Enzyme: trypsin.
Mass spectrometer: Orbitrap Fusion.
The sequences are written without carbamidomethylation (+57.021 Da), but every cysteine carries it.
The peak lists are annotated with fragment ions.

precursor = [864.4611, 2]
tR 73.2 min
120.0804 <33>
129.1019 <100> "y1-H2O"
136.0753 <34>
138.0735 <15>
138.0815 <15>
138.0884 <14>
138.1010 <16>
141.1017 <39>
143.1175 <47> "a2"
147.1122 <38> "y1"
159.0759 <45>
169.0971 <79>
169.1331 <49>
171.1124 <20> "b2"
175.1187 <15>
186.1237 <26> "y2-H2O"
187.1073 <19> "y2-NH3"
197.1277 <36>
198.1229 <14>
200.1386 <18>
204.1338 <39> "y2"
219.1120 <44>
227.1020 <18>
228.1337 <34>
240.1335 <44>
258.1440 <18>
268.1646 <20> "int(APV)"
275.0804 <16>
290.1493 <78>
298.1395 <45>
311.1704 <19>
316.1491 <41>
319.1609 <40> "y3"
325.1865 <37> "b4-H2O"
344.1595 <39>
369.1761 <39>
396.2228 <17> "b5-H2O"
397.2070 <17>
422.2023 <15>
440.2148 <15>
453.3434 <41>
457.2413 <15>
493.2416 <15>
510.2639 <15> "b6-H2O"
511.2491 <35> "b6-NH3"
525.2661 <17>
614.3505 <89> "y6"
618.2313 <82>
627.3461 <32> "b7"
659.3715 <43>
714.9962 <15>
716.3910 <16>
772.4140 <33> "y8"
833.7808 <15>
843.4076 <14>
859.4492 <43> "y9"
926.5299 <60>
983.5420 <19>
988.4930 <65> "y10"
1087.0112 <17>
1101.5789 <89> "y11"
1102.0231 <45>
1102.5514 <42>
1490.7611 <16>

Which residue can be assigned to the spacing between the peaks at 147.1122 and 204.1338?
The interval measures 57.0216 and matches glycine (G), residue mass 57.0215.

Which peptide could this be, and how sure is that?
AVATANVLESSAPVVDGK (near certain)

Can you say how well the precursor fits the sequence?
From the calculated m/z, 864.4623, an error of -1.4 ppm follows.

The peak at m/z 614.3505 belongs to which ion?
Peak m/z 614.3505 -> y6: the last 6 residues (PVVDGK), charge 1+.